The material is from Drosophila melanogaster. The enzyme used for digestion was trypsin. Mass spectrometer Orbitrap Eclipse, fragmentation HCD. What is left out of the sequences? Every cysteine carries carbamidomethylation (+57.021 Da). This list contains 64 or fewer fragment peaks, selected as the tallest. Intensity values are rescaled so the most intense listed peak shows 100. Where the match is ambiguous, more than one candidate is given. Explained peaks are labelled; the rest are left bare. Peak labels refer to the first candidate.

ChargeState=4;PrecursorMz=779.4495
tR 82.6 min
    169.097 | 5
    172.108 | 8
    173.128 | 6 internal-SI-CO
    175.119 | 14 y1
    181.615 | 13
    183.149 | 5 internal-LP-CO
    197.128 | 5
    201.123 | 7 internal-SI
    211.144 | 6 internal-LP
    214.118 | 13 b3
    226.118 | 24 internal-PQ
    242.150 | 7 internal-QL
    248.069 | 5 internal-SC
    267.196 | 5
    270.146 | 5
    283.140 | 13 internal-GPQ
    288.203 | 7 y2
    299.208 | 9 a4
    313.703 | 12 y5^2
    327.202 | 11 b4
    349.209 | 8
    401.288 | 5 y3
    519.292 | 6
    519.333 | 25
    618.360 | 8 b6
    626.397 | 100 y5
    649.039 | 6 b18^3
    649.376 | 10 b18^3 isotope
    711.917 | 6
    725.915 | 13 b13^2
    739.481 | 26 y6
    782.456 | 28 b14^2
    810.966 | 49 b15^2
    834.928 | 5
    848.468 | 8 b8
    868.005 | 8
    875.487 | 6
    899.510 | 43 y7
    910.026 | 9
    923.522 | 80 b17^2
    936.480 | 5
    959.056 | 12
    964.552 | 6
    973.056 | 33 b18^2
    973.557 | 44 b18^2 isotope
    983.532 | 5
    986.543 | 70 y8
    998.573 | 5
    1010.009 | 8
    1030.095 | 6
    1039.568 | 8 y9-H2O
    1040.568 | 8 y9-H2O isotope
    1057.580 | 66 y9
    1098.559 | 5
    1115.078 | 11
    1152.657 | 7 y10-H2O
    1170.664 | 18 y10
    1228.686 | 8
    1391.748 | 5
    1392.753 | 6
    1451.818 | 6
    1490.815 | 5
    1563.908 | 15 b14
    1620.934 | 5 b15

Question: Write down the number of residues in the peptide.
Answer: Its length is 28 residues.

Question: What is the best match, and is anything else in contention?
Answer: AAAIKYVMVFRSILGPQVLASCLPQLIR
Assignment confidence: confident, 99%